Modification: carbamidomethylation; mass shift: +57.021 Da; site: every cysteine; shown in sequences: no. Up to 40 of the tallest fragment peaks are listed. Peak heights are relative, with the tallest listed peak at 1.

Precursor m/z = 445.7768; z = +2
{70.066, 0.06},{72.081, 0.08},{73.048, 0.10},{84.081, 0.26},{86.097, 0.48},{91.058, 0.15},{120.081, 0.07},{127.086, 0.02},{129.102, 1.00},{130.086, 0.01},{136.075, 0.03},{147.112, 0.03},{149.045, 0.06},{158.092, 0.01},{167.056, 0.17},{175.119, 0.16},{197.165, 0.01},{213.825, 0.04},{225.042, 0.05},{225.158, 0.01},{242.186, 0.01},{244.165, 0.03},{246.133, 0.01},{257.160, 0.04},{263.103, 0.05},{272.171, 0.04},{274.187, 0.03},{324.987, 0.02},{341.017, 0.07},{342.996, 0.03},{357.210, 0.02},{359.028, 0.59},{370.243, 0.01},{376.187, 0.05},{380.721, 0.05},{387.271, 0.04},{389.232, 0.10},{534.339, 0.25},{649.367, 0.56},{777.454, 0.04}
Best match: LKDFLVR
Confidence in the match: near certain
Other candidates: -
Formula: C42H71N11O10
Theoretical neutral mass: 889.5385 Da
Precursor error: +0.6 ppm
Explained intensity: 48%
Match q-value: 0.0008
Protein match: glutathione transferase (DPMN_000426, A0A9D4MI44)
Protein positions: 155-161
Species: Dreissena polymorpha
Fragment assignments:
175.119,y1
274.187,y2
387.271,y3
534.339,y4
649.367,y5
777.454,y6
389.232,y6^2
242.186,b2
357.210,b3
158.092,y1-NH3
257.160,y2-NH3
370.243,y3-NH3
380.721,y6-NH3^2
225.158,b2-NH3
263.103,internal DF
376.187,internal DFL
72.081,imm(V)
84.081,imm(K-NH3)
86.097,imm(L/I)
120.081,imm(F)

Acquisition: This one is from Dreissena polymorpha. Enzyme used for proteolysis: trypsin. Recorded on Q Exactive HF.